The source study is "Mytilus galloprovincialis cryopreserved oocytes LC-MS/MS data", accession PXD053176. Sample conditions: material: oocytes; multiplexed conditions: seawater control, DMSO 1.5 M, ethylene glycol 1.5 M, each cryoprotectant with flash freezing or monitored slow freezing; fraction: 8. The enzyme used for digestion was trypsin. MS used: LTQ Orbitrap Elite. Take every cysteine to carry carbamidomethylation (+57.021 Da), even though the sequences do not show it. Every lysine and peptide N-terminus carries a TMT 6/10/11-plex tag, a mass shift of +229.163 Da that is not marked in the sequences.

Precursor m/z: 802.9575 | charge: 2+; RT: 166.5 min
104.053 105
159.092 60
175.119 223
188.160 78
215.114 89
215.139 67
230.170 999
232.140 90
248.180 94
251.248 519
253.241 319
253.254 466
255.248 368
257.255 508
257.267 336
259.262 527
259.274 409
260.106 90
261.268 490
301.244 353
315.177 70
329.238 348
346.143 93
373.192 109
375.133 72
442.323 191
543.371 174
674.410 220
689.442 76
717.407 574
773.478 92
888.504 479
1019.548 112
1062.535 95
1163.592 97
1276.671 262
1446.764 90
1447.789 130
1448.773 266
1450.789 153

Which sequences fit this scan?
#1 VLTMVDMQLIGR (confidence 99%)

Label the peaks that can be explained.
104.053 = immonium M, 175.119 = y1, 215.114 = y2-NH3, 230.170 = cleaved tag, 232.140 = y2, 301.244 = a1, 329.238 = b1, 346.143 = int MVD, 373.192 = int MQL, 375.133 = int DMQ, 442.323 = b2, 543.371 = b3, 674.410 = b4, 717.407 = y6, 773.478 = b5, 888.504 = b6, 1019.548 = b7, 1062.535 = y9, 1163.592 = y10, 1276.671 = y11

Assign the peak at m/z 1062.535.
The peak at m/z 1062.535 belongs to y9, i.e. the last 9 residues (MVDMQLIGR), charge 1+.

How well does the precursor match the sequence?
Taking 802.9569 as the calculated m/z, the error equals +0.7 ppm.

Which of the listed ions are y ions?
y1, y2, y6, y9, y10 and y11.